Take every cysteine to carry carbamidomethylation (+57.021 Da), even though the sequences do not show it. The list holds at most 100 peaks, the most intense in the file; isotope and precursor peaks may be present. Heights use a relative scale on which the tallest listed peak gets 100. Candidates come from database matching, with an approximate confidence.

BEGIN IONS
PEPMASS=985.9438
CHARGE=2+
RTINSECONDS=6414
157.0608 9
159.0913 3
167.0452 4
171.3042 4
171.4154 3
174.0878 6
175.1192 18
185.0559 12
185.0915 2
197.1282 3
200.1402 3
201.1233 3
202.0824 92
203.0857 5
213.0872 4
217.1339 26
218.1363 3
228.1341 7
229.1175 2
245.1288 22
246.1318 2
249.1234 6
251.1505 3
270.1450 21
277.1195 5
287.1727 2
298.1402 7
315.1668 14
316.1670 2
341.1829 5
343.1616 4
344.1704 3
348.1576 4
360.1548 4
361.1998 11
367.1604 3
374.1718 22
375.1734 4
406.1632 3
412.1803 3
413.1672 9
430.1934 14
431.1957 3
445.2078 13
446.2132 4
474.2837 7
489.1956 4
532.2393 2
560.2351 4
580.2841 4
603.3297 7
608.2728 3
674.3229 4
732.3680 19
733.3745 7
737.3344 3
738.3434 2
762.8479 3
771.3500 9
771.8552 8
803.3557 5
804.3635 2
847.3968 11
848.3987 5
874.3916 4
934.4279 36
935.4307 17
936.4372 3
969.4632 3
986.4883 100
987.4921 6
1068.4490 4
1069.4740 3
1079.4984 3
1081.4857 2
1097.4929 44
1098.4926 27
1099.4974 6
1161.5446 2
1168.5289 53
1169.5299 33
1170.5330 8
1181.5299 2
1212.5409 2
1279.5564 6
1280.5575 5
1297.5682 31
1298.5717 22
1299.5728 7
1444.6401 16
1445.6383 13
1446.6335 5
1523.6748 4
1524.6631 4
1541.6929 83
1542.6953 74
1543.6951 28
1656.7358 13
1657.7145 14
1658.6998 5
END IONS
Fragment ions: 159.0913 (Imm-W), 174.0878 (a2), 175.1192 (y1), 185.0559 (b2-17), 185.0915 (int DP-28), 200.1402 (int NL-28), 201.1233 (int LD-28), 202.0824 (b2), 203.0857 (b2 iso1), 213.0872 (int DP), 217.1339 (int PF-28), 218.1363 (int PF-28 iso1), 228.1341 (int NL), 229.1175 (int LD), 245.1288 (int PF), 246.1318 (int PF iso1), 249.1234 (int FE-28), 277.1195 (int FE), 287.1727 (a3), 298.1402 (b3-17), 315.1668 (b3), 316.1670 (b3 iso1), 343.1616 (int NLD), 344.1704 (y2-17), 348.1576 (int FEA), 360.1548 (int DPF), 361.1998 (y2), 374.1718 (int PFE), 375.1734 (int PFE iso1), 412.1803 (b4-18), 413.1672 (b4-17), 430.1934 (b4), 431.1957 (b4 iso1), 445.2078 (int PFEA), 446.2132 (int PFEA iso1), 474.2837 (y3), 489.1956 (int DPFE), 603.3297 (y4), 608.2728 (int PFEAY), 732.3680 (y5), 733.3745 (y5 iso1), 771.3500 (y12^2), 771.8552 (y12^2 iso1), 803.3557 (b7), 804.3635 (b7 iso1), 847.3968 (y6), 848.3987 (y6 iso1), 874.3916 (b8), 934.4279 (y7), 935.4307 (y7 iso1), 936.4372 (y7 iso2), 1097.4929 (y8), 1098.4926 (y8 iso1), 1099.4974 (y8 iso2), 1168.5289 (y9), 1169.5299 (y9 iso1), 1170.5330 (y9 iso2), 1279.5564 (y10-18), 1280.5575 (y10-18 iso1), 1297.5682 (y10), 1298.5717 (y10 iso1), 1299.5728 (y10 iso2), 1444.6401 (y11), 1445.6383 (y11 iso1), 1446.6335 (y11 iso2), 1523.6748 (y12-18), 1541.6929 (y12), 1542.6953 (y12 iso1), 1543.6951 (y12 iso2)
Proposed peptide: SNLDPFEAYSDEEIWR, probability 0.99
Mods: none
Monoisotopic mass: 1969.8694 Da
Precursor error: +1.9 ppm
Matched intensity: 80%
Bond coverage: 14 of 15
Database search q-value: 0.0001
Neutral mass: 1969.873 Da

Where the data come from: The sample material stems from Bombyx mori. Recorded for this sample: material: whole animal; time: egg, freshly laid (white); stage: egg. The digestion used trypsin. Data were collected with HCD fragmentation on Orbitrap Exploris 480.